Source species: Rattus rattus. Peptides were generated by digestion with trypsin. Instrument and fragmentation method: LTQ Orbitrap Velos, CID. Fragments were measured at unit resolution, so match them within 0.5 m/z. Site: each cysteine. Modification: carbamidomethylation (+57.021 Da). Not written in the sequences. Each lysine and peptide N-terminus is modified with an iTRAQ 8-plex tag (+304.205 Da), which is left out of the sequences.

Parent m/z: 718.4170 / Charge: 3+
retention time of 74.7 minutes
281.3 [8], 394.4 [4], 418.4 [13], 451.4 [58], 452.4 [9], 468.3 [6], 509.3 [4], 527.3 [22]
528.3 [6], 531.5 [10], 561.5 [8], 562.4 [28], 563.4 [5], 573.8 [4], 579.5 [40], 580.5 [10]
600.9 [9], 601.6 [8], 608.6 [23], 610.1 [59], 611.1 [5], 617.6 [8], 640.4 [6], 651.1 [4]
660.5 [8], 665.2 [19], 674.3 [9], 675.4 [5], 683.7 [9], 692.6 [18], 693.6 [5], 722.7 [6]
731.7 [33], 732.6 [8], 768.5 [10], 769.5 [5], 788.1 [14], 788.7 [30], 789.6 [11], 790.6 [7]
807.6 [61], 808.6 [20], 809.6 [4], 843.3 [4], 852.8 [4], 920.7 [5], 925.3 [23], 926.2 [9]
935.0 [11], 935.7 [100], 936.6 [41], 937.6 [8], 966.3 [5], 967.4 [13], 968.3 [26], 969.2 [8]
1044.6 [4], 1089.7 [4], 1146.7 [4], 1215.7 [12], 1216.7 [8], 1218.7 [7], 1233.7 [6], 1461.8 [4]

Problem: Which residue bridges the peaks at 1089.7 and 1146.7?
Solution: The spacing comes out at 57.0. That corresponds to glycine (G), residue mass 57.0.

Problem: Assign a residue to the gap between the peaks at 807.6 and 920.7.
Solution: Spacing 113.1 -> leucine or isoleucine (L/I), residue mass 113.1.

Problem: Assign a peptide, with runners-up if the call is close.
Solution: ILEQFPGGSIDLQK
Estimated confidence: very strong

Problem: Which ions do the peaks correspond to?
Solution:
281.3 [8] ?, 394.4 [4] ?, 418.4 [13] b1, 451.4 [58] y1, 452.4 [9] y1 isotope, 468.3 [6] ?, 509.3 [4] ?, 527.3 [22] ?
528.3 [6] ?, 531.5 [10] b2, 561.5 [8] y8²⁺ or y2-H2O, 562.4 [28] y2-NH3, 563.4 [5] y2-NH3 isotope, 573.8 [4] ?, 579.5 [40] y2, 580.5 [10] y2 isotope
600.9 [9] y9-H2O²⁺, 601.6 [8] ?, 608.6 [23] b9-H2O²⁺, 610.1 [59] y9²⁺, 611.1 [5] ?, 617.6 [8] b9²⁺, 640.4 [6] ?, 651.1 [4] ?
660.5 [8] b3, 665.2 [19] b10-H2O²⁺, 674.3 [9] ?, 675.4 [5] ?, 683.7 [9] y10²⁺, 692.6 [18] y3, 693.6 [5] y3 isotope, 722.7 [6] b11-H2O²⁺
731.7 [33] b11²⁺, 732.6 [8] ?, 768.5 [10] ?, 769.5 [5] ?, 788.1 [14] b12²⁺, 788.7 [30] ?, 789.6 [11] ?, 790.6 [7] ?
807.6 [61] y4, 808.6 [20] y4 isotope, 809.6 [4] ?, 843.3 [4] b13-H2O²⁺, 852.8 [4] ?, 920.7 [5] y5, 925.3 [23] ?, 926.2 [9] ?
935.0 [11] ?, 935.7 [100] b5, 936.6 [41] b5 isotope, 937.6 [8] ?, 966.3 [5] ?, 967.4 [13] ?, 968.3 [26] ?, 969.2 [8] ?
1044.6 [4] ?, 1089.7 [4] b7, 1146.7 [4] b8, 1215.7 [12] b9-H2O, 1216.7 [8] b9-H2O isotope, 1218.7 [7] y9, 1233.7 [6] b9, 1461.8 [4] b11

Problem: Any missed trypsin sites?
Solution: Count: 0.